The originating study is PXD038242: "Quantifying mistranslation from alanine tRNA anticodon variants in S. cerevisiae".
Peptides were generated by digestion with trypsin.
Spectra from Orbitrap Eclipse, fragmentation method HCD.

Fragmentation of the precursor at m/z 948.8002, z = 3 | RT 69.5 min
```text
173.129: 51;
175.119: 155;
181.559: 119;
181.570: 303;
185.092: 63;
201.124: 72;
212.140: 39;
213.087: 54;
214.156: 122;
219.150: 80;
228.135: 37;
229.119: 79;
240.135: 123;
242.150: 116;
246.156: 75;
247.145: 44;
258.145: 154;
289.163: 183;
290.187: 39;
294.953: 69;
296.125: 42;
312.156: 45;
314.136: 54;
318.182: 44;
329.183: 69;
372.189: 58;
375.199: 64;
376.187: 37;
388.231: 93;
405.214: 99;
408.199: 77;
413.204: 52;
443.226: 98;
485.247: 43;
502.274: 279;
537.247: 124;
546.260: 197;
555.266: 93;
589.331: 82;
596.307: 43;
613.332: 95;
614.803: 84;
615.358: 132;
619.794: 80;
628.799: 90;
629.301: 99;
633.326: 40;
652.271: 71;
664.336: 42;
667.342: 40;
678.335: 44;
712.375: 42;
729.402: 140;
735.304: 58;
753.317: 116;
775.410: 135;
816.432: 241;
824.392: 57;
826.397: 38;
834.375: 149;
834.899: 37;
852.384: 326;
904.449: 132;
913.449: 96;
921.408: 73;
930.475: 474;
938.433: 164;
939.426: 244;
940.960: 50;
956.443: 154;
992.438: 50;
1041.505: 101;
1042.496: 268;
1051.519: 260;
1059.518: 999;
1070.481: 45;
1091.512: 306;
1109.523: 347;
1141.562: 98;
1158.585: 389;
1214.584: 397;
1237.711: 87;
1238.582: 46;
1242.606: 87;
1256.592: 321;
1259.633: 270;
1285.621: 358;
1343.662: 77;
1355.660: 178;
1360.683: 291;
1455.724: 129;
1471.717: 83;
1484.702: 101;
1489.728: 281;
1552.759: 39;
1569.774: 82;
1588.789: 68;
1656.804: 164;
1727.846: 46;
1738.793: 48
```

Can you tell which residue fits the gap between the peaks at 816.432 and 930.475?
Observed difference: 114.043. Matching residue: asparagine (N). Residue mass: 114.043.

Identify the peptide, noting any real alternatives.
GNVHEDTVSK(ac)FVETTVENSNLNVNR
Chance of being right: 99%

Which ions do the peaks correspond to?
175.12 → y1
289.16 → y2
388.23 → y3
502.27 → y4
615.36 → y5
729.40 → y6
816.43 → y7
930.48 → y8
1059.52 → y9
1158.59 → y10
1259.63 → y11
1360.68 → y12
1489.73 → y13
1588.79 → y14
408.20 → b4
537.25 → b5
652.27 → b6
753.32 → b7
852.38 → b8
939.43 → b9
1109.52 → b10
555.27 → b10^2
1256.59 → b11
628.80 → b11^2
1355.66 → b12
678.34 → b12^2
1484.70 → b13
485.25 → y4-NH3
712.38 → y6-NH3
913.45 → y8-NH3
1041.51 → y9-H2O
1042.50 → y9-NH3
1141.56 → y10-NH3
1242.61 → y11-NH3
1343.66 → y12-NH3
1471.72 → y13-H2O
735.30 → b7-H2O
834.38 → b8-H2O
921.41 → b9-H2O
1091.51 → b10-H2O
546.26 → b10-H2O^2
1238.58 → b11-H2O
619.79 → b11-H2O^2
834.90 → b15-H2O^2
824.39 → a8
173.13 → internal TV-CO
201.12 → internal TV
219.15 → internal FV-CO
228.14 → internal NL
229.12 → internal VE
240.14 → internal SK(ac)-H2O
247.15 → internal FV
258.15 → internal SK(ac)
290.19 → internal K(ac)F-CO
318.18 → internal K(ac)F
376.19 → internal FVE
405.21 → internal SK(ac)F
629.30 → b11^2 isotope